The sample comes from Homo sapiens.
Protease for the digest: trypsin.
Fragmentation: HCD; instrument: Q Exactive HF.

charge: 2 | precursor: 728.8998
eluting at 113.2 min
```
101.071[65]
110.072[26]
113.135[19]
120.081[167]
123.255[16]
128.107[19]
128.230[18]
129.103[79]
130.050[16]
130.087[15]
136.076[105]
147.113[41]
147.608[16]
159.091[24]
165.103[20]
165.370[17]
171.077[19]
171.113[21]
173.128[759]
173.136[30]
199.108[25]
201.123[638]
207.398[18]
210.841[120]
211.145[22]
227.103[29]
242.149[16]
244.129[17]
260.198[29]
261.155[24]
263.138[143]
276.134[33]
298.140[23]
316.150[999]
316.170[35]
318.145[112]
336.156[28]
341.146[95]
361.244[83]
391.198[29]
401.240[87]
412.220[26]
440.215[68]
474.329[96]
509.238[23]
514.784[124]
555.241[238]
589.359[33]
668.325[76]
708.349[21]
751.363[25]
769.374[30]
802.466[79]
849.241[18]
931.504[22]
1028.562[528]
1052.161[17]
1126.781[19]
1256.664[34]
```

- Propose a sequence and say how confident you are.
  TVDIPENVDITLK
Conf.: 0.99

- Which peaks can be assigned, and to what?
  y1-H2O 129.10
y1-NH3 130.09
y1 147.11
a2 173.13
int(PE-CO) 199.11
b2 201.12
int(IP) 211.15
int(PE) 227.10
y2 260.20
b3-H2O 298.14
b3 316.15
int(PEN) 341.15
y3 361.24
int(PENV) 440.22
y4 474.33
y9²⁺ 514.78
int(PENVD) 555.24
y5 589.36
int(PENVDI) 668.33
b7-H2O 751.36
b7 769.37
y7 802.47
y8 931.50
y9 1028.56
y11 1256.66

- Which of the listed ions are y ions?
  y1, y2, y3, y4, y5, y7, y8, y9 and y11.

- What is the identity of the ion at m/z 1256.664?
  The ion at m/z 1256.664 is y11, corresponding to the last 11 residues (DIPENVDITLK), charge 1+.